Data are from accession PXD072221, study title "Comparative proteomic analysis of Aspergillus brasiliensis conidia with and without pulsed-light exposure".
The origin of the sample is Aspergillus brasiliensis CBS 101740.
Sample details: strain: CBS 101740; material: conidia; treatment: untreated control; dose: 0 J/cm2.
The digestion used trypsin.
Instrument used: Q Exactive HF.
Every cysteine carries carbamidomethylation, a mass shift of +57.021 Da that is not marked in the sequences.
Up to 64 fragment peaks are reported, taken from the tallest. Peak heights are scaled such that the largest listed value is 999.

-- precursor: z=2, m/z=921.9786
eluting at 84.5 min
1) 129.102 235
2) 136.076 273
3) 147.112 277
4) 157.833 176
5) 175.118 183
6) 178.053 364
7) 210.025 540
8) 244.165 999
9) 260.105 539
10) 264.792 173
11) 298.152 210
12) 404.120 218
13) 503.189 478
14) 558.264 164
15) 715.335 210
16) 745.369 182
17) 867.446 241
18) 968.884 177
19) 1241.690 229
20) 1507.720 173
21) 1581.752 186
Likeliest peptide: VCQDVLDVLDESLIPK - good
PTMs: only the fixed ones; Chemical formula: C80H135N19O28S; Theoretical neutral mass: 1841.9445 Da; Precursor mass error: -1.0 ppm; Matched intensity: 54%; Bond coverage: 6 of 15; Precursor neutral mass: 1841.943 Da
Fragment annotation: y1-H2O (129.102), y1 (147.112), y2 (244.165), b2 (260.105), internal CQD (404.120), b4 (503.189), b6 (715.335), y11 (1241.690), b14-H2O (1581.752)